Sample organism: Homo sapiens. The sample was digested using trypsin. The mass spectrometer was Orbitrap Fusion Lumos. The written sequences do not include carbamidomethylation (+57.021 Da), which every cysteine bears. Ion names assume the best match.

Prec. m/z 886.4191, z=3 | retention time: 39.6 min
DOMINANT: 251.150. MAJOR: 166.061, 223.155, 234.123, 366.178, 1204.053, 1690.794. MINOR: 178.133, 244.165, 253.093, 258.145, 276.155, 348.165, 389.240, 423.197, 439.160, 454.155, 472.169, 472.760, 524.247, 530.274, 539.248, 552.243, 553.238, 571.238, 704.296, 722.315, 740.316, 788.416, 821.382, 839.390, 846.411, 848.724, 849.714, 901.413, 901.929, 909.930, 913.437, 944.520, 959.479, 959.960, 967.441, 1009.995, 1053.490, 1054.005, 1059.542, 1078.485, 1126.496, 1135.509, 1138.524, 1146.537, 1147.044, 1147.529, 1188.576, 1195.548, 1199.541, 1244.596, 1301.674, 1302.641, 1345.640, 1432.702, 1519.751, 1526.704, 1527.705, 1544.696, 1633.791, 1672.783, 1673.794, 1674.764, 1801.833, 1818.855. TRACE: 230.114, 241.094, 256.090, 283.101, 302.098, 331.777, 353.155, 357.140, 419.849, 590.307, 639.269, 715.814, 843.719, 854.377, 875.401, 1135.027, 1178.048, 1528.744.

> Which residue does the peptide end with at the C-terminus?
Lysine (K)

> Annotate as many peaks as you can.
y2 +EK 276.16 | y3 +L 389.24 | y5 +SN 590.31 | y7 +PT 788.42 | y8 +R 944.52 | y8++ 472.76 | y9 +D 1059.54 | y9++ 530.27 | y10 +E 1188.58 | y11 +L 1301.67 | y12 +M 1432.70 | y13 +S 1519.75 | y14 +N 1633.79 | y15 +G 1690.79 | y16 +Q 1818.86 | y16++ 909.93 | y17++ +V 959.48 | y18++ +T 1010.00 | y19++ +S 1053.49 | y21++ +GE 1146.54 | y22++ +D 1204.05 | y23+++ +H 848.72 | b2 +LH 251.15 | b3 +D 366.18 | b4 +G 423.20 | b5 +E 552.24 | b6 +S 639.27 | b7 +T 740.32 | b8 +V 839.39 | b9 +Q 967.44 | b11 +GN 1138.52 | b21++ 1135.03 | y2-H2O 258.15 | y15-H2O 1672.78 | y15-NH3 1673.79 | y16-NH3 1801.83 | y16-NH3++ 901.41 | y22-NH3++ 1195.55 | b3-H2O 348.17 | b7-H2O 722.32 | b8-H2O 821.38 | b21-NH3++ 1126.50 | a2 223.16 | a5 524.25 | internal HD 253.09 | internal DGE 302.10 | internal HDGE 439.16 | y21++ isotope 1147.04

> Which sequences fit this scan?
LHDGESTVQGNSMLEDRPTSNLEK
Confidence in the match: 99%